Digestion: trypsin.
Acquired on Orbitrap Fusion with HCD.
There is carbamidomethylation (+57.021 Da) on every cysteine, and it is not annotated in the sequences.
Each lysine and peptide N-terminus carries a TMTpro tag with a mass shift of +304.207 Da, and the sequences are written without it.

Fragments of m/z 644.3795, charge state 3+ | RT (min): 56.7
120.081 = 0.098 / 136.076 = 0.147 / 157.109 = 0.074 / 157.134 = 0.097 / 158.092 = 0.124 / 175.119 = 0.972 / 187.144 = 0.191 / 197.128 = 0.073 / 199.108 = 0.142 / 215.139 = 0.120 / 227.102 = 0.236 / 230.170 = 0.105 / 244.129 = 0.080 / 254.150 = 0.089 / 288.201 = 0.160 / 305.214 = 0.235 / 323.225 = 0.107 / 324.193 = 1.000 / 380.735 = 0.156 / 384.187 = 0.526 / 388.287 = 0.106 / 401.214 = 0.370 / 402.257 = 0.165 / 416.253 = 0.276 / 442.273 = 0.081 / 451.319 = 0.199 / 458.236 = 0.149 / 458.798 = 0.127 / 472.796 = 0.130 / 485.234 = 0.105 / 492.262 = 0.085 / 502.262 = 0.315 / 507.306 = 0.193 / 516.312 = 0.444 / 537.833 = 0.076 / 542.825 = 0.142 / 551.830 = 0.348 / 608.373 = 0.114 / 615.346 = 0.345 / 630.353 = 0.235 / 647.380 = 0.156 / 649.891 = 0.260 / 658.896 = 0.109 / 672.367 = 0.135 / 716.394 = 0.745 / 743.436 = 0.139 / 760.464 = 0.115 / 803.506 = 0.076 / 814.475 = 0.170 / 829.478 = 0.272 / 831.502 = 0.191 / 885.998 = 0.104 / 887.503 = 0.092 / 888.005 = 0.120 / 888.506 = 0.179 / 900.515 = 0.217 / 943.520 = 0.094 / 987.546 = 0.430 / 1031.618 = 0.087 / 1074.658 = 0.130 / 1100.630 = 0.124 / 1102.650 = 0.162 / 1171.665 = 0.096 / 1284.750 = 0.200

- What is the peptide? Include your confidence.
  RADLAISAITITPER (prob. 99%)

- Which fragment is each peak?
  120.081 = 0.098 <n/a> / 136.076 = 0.147 <n/a> / 157.109 = 0.074 <y1-H2O> / 157.134 = 0.097 <n/a> / 158.092 = 0.124 <y1-NH3> / 175.119 = 0.972 <y1> / 187.144 = 0.191 <internal IT-CO> / 197.128 = 0.073 <internal IT-H2O> / 199.108 = 0.142 <internal TP> / 215.139 = 0.120 <internal IT> / 227.102 = 0.236 <internal PE> / 230.170 = 0.105 <n/a> / 244.129 = 0.080 <n/a> / 254.150 = 0.089 <n/a> / 288.201 = 0.160 <n/a> / 305.214 = 0.235 <whole tag> / 323.225 = 0.107 <n/a> / 324.193 = 1.000 <b3^2+> / 380.735 = 0.156 <b4^2+> / 384.187 = 0.526 <y3-NH3> / 388.287 = 0.106 <n/a> / 401.214 = 0.370 <y3> / 402.257 = 0.165 <n/a> / 416.253 = 0.276 <b5^2+> / 442.273 = 0.081 <n/a> / 451.319 = 0.199 <n/a> / 458.236 = 0.149 <n/a> / 458.798 = 0.127 <n/a> / 472.796 = 0.130 <b6^2+> / 485.234 = 0.105 <y4-NH3> / 492.262 = 0.085 <n/a> / 502.262 = 0.315 <y4> / 507.306 = 0.193 <b7-H2O^2+> / 516.312 = 0.444 <b7^2+> / 537.833 = 0.076 <n/a> / 542.825 = 0.142 <b8-H2O^2+> / 551.830 = 0.348 <b8^2+> / 608.373 = 0.114 <b9^2+> / 615.346 = 0.345 <y5> / 630.353 = 0.235 <b3-NH3> / 647.380 = 0.156 <b3> / 649.891 = 0.260 <b10-H2O^2+> / 658.896 = 0.109 <b10^2+> / 672.367 = 0.135 <n/a> / 716.394 = 0.745 <y6> / 743.436 = 0.139 <b4-NH3> / 760.464 = 0.115 <b4> / 803.506 = 0.076 <a5> / 814.475 = 0.170 <n/a> / 829.478 = 0.272 <y7> / 831.502 = 0.191 <b5> / 885.998 = 0.104 <n/a> / 887.503 = 0.092 <n/a> / 888.005 = 0.120 <n/a> / 888.506 = 0.179 <n/a> / 900.515 = 0.217 <y8> / 943.520 = 0.094 <n/a> / 987.546 = 0.430 <y9> / 1031.618 = 0.087 <b7> / 1074.658 = 0.130 <a8> / 1100.630 = 0.124 <y10> / 1102.650 = 0.162 <b8> / 1171.665 = 0.096 <y11> / 1284.750 = 0.200 <y12>

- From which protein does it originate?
  Glutamate receptor ionotropic, delta-1 (Grid1, Q62640), residues 512 to 526.